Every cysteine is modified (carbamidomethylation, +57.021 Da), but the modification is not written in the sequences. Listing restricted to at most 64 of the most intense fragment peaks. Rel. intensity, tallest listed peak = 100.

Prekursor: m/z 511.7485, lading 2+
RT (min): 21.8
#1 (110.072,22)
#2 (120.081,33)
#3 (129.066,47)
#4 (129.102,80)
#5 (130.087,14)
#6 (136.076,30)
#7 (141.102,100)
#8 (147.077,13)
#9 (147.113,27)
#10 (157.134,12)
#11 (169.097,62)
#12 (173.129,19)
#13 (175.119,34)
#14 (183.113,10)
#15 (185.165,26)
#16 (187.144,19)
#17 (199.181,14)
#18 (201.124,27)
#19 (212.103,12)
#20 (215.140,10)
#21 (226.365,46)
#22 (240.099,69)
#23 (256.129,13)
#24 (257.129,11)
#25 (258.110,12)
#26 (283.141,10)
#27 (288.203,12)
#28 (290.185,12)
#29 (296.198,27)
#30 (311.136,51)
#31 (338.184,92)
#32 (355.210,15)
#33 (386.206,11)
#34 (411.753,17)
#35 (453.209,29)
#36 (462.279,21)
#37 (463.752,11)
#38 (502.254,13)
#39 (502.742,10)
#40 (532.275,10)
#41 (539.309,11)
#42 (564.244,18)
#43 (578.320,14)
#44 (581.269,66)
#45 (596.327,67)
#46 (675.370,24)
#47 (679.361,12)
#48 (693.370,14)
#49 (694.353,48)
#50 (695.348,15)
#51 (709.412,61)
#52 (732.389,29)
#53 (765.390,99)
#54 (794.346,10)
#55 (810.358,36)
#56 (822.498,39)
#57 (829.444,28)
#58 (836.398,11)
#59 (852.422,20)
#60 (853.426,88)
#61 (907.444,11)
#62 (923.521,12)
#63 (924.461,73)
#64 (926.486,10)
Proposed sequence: EQALQDYR
P(correct): 0.99
Chemical formula: C43H67N13O16; Theoretical neutral mass: 1021.4829 Da; Error: -0.4 ppm; Cleavages seen: 6 of 7; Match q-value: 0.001; From protein: Bridging integrator 3 (BIN3, Q9NQY0); Protein's organism: Homo sapiens; Neutral mass: 1021.482 Da; Residues whose order the peaks leave open: E1-Q2
Fragment ions:
m/z 765.390: y6
m/z 338.184: y2
m/z 240.099: b2-H2O
m/z 581.269: y4
m/z 311.136: b3-H2O
m/z 694.353: y5
m/z 175.119: y1
m/z 136.076: Imm-Y
m/z 453.209: y3
m/z 564.244: y4-NH3
m/z 258.110: b2
m/z 502.742: precursor-H2O++

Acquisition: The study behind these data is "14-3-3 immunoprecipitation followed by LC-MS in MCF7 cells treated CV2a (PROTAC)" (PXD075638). The origin of the sample is Homo sapiens. Sample details: strain: MCF7; material: cells; extract: pan-14-3-3 immunoprecipitation. The protease used was trypsin. The fragmentation method was HCD, and the measurements were made on Orbitrap Exploris 480.